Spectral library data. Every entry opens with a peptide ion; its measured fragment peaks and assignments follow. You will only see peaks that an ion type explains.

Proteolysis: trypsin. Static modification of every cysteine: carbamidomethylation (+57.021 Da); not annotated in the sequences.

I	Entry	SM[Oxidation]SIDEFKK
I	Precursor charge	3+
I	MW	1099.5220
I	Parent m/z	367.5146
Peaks
84.045/21 (immonium E-H2O)
84.082/63 (immonium K-NH3)
86.097/42 (immonium L/I)
88.040/15 (immonium D)
102.055/24 (immonium E)
120.081/37 (immonium F)
129.102/100 (y1-H2O)
130.086/32 (y1-NH3)
147.113/52 (y1)
171.077/50 (b2-CH4SO)
211.642/32 (y3(2+))
235.075/39 (b2)
257.197/10 (y2-H2O)
267.158/37 (y4-H2O(2+))
275.208/27 (y2)
304.095/9 (b3-H2O)
333.675/9 (y5(2+))
346.180/12 (precursor-CH4SO(3+))
346.516/12 (precursor-CH4SO(3+) M+1)
387.206/14 (int EFK-H2O)
390.218/5 (y6(2+))
405.214/4 (int EFK)
417.182/10 (b4-H2O)
422.275/32 (y3)
424.729/17 (y7-H2O(2+))
433.734/29 (y7(2+))
486.218/13 (b5-CH4SO)
533.308/9 (y4-H2O)
551.321/20 (y4)
666.346/100 (y5)
779.429/9 (y6)
Confidence: firm

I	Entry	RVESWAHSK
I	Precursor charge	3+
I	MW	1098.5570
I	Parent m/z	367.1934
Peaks
84.082/37 (immonium K-NH3)
110.072/53 (immonium H)
159.092/100 (immonium W)
234.145/19 (y2)
256.177/40 (b2)
296.135/11 (int AHS)
353.195/12 (y3-H2O)
371.204/35 (y3)
385.220/53 (b3)
442.240/59 (y4)
444.259/15 (a4)
454.240/18 (b4-H2O)
472.252/68 (b4)
628.320/14 (y5)
658.330/9 (b5)
Confidence: firm

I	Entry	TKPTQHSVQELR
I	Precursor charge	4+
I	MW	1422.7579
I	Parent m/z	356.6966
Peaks
102.055/5 (immonium E)
175.121/19 (y1)
212.136/8 (b2-H2O)
230.150/18 (b2)
271.174/5 (y2-NH3)
288.203/62 (y2)
352.194/7 (precursor-H2O(4+))
381.697/7 (b7-H2O(2+))
417.245/100 (y3)
464.228/9 (int PTQH)
528.269/30 (y4-NH3)
551.256/5 (int PTQHS)
650.323/13 (int PTQHSV)
693.365/8 (b6)
712.384/50 (precursor(2+))
714.382/8 (y6-NH3)
780.397/20 (b7)
879.462/33 (b8)
1007.513/21 (b9)
Confidence: firm

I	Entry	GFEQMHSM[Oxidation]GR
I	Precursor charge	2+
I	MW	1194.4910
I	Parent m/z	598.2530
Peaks
84.045/11 (immonium E-H2O)
101.072/3 (immonium Q)
102.056/4 (immonium E)
110.072/5 (immonium H)
120.081/33 (immonium F)
175.119/5 (y1)
177.102/100 (a2)
205.097/38 (b2)
232.141/13 (y2)
240.099/17 (int EQ-H2O)
258.109/16 (int EQ)
302.136/4 (y5(2+))
315.178/5 (y3-CH4SO)
334.141/20 (b3)
379.175/11 (y3)
402.212/23 (y4-CH4SO)
422.681/4 (y7-H2O(2+))
423.180/9 (y7-NH3(2+))
431.683/3 (y7(2+))
462.198/15 (b4)
464.205/3 (y8-CH4SO(2+))
466.208/37 (y4)
487.202/19 (y8-H2O(2+))
496.207/11 (y8(2+))
539.268/53 (y5-CH4SO)
566.255/62 (precursor-CH4SO(2+))
569.739/5 (y9(2+))
589.247/6 (precursor-H2O(2+))
593.241/4 (b5)
603.267/47 (y5)
670.310/24 (y6-CH4SO)
730.293/12 (b6)
734.309/27 (y6)
845.344/4 (y7-NH3)
862.360/11 (y7)
927.410/4 (y8-CH4SO)
Confidence: firm